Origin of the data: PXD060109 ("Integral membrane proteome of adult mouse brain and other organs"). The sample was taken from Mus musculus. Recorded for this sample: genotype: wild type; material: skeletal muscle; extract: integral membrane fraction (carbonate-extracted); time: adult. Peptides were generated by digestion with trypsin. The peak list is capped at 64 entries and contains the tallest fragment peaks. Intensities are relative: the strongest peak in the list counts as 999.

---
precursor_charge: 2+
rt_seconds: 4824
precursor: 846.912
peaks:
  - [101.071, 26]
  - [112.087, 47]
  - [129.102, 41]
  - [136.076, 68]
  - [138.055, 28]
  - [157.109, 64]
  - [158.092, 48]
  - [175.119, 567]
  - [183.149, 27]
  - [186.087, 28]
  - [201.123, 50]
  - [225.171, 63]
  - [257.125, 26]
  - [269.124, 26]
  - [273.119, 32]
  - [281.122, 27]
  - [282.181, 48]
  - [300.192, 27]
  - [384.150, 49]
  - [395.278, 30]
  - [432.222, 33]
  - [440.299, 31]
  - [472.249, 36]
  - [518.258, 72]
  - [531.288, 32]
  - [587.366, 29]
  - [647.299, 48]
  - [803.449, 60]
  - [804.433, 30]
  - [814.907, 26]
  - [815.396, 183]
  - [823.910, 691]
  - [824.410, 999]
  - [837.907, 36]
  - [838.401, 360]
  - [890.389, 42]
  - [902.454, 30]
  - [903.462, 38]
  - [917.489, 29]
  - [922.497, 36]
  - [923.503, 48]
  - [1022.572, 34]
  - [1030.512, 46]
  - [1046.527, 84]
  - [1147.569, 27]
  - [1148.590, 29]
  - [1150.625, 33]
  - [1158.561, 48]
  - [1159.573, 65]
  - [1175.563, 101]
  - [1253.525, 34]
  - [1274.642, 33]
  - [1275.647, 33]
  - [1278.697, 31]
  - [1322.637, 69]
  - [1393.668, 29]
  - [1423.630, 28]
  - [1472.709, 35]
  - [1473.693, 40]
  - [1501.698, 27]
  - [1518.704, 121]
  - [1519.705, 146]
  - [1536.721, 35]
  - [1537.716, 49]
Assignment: RIGIFSENEEVT(+27.99)DR
Confidence in the match: high, 90%
Other possibilities: none
Modified residues: formylation on T12 | Calculated monoisotopic mass: 1691.8115 Da | Intensity explained: 41% | From protein: Sarcoplasmic/endoplasmic reticulum calcium ATPase 1 (Atp2a1, Q8R429) | Location: 638-651 | Organism: Mus musculus | Residues whose order the peaks leave open: G3-I4, S6-E7, T12-D13
Identified fragments: imm. R-NH3 = 112.09; y1-H2O = 157.11; y1-NH3 = 158.09; y1 = 175.12; y2-NH3 = 273.12; b4 = 440.30; y4 = 518.26; b5 = 587.37; y5 = 647.30; b7 = 803.45; p-H2O 2+ = 837.91; p-NH3 2+ = 838.40; y7 = 890.39; b8 = 917.49; b9 = 1046.53; a10 = 1147.57; b10 = 1175.56; y10 = 1253.53; b11 = 1274.64; b11 13C = 1275.65; y12 = 1423.63; b13-NH3 = 1501.70; b13 = 1518.70; y13-NH3 = 1519.71; y13 = 1536.72; y13 13C = 1537.72